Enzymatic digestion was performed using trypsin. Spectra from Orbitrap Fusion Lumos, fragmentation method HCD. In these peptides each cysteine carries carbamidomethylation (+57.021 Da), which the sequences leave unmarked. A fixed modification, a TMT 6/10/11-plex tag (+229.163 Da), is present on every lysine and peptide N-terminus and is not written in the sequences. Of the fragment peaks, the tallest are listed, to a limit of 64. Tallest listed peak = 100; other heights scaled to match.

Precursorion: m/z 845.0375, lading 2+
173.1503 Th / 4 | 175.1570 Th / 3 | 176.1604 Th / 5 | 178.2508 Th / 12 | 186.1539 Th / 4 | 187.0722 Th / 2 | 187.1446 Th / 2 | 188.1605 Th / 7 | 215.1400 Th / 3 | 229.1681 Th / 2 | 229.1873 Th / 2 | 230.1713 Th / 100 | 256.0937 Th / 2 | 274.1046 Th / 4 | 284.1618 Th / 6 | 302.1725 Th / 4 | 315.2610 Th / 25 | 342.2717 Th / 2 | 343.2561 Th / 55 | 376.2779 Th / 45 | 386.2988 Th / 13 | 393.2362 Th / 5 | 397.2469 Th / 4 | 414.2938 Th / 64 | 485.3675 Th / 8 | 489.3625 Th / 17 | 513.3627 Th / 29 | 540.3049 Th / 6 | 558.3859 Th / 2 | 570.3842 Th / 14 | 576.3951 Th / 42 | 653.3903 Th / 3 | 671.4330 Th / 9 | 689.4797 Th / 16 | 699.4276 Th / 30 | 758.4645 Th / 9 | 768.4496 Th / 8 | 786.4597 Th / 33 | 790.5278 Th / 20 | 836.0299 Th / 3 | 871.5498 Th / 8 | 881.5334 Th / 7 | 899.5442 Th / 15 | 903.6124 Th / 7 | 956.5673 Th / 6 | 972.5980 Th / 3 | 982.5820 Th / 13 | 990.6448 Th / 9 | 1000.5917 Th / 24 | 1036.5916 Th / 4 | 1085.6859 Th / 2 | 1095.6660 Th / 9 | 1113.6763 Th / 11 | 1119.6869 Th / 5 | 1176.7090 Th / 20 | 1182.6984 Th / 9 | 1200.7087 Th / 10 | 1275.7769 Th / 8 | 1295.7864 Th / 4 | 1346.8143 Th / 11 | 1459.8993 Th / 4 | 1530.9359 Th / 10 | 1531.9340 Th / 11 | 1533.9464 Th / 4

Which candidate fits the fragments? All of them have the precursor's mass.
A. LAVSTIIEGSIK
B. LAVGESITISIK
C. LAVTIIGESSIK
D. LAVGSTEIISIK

B. Looking at matched b and y ions, we get 11 for A, 21 for B, 11 for C and 16 for D.

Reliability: 99%
Peaks accounted for: [(230.1713, "intact tag"), (414.2938, "b2"), (343.2561, "b1"), (376.2779, "y1"), (576.3951, "y3"), (786.4597, "b6"), (699.4276, "b5"), (513.3627, "b3"), (315.2610, "a1"), (1000.5917, "b8"), (790.5278, "y5"), (1176.7090, "y9"), (489.3625, "y2"), (689.4797, "y4"), (899.5442, "b7"), (570.3842, "b4"), (386.2988, "a2"), (982.5820, "b8-H2O"), (1113.6763, "b9"), (1346.8143, "y11"), (1200.7087, "b10"), (671.4330, "a5"), (1095.6660, "b9-H2O"), (990.6448, "y7"), (1182.6984, "b10-H2O"), (758.4645, "a6"), (871.5498, "a7"), (485.3675, "a3"), (1275.7769, "y10"), (768.4496, "b6-H2O"), (881.5334, "b7-H2O"), (903.6124, "y6"), (284.1618, "SIT-H2O internal"), (1119.6869, "y8"), (274.1046, "GES internal"), (302.1725, "SIT internal"), (1295.7864, "b11-H2O"), (836.0299, "precursor-H2O^2+"), (215.1400, "IT internal"), (972.5980, "a8"), (187.0722, "GE internal"), (1085.6859, "a9"), (256.0937, "GES-H2O internal"), (187.1446, "IT-CO internal"), (558.3859, "y3-H2O")]